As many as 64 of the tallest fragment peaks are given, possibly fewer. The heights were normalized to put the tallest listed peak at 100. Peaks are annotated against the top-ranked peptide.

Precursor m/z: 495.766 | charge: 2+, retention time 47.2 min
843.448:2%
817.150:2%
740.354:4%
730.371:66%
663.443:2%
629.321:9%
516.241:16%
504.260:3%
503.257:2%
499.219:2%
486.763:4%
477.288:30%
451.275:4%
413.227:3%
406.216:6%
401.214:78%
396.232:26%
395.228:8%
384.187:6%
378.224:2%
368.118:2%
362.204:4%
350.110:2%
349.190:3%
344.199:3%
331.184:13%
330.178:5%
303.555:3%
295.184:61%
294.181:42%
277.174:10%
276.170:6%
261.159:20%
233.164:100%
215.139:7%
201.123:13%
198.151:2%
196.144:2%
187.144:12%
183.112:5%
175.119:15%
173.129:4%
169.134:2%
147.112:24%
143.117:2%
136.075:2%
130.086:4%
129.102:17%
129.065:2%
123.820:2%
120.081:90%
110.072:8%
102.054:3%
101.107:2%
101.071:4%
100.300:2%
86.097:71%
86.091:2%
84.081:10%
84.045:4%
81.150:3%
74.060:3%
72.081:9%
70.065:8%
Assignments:
y(1) +K: 147.112
y(2) +N: 261.159
b(2) +TL: 215.139
b(3) +W: 401.214
b(4) +D: 516.241
b(6) +TI: 730.371
y(1)-H2O: 129.102
y(1)-NH3: 130.086
a(1): 74.060
a(2): 187.144
prec-H2O 2+: 486.763
Imm-K-NH3: 84.081
Imm-L/I: 86.097
Imm-K: 101.107
Sequence: TLWDTINK
Match confidence: 55%
Alternatives: TVWEISQK (prob. 5%)

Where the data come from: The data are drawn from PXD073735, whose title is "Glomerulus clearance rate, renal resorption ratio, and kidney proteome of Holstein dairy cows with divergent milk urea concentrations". Origin (species): Bos taurus. Conditions of this sample: strain: German Holstein; material: kidney cortex and medulla; medium: total mixed ration, 15% crude protein. Digestion was done with trypsin. Instrument of acquisition: Q Exactive HF.